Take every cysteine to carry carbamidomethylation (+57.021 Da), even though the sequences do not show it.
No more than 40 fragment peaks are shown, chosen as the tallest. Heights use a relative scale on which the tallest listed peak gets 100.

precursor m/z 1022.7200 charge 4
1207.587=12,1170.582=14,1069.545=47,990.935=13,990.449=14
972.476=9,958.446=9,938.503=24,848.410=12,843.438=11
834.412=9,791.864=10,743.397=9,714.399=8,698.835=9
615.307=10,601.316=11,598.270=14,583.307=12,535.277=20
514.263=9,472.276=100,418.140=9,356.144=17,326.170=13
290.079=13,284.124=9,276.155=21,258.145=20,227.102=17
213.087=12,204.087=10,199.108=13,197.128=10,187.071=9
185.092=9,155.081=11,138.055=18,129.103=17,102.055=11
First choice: EREVTKGPAESPDEGITTTEGEGECEQTPEELEPVEK with an M+1 precursor, very likely
PTMs: only the fixed ones; Chemical formula: C168H268N44O72S; Theoretical neutral mass: 4085.8383 Da; Matched intensity: 81%; Protein: Microtubule-associated protein 1B (MAP1B, P46821); Residues: 881-917; Neutral mass: 4086.851 Da (M+1 peak); Order not fixed by the main ion series: E1-V4, G7-D13, E14-G15, T17-Q27, P34-V35, E36-K37
Matched peaks: y4 = 472.276; y9 = 1069.545; y2 = 276.155; y2-H2O = 258.145; y9++ = 535.277; int. PEE = 356.144; y1-H2O = 129.103; int. PE = 227.102; y10 = 1170.582; b5-NH3 = 598.270; int. EC = 290.079; int. EPV = 326.170; int. TP = 199.108; b16++ = 848.410; y5-H2O = 583.307; int. PD = 213.087; int. GP = 155.081; y5 = 601.316; a1 = 102.055; y7 = 843.438; int. PV = 197.128; b5 = 615.307; b15++ = 791.864; y8 = 972.476; int. EG = 187.071; int. SP = 185.092; b4 = 514.263; int. CEQ = 418.140; b6 = 743.397; b13++ = 698.835; y6 = 714.399

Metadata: Sampled organism(s): Homo sapiens. Experimental condition: material: primary fibroblasts; treatment: untreated control; extract: cytoplasmic fraction; method: LC-MS/MS data-dependent, Q Exactive, label-free. Protein digestion was performed with trypsin. Ions fragmented via HCD.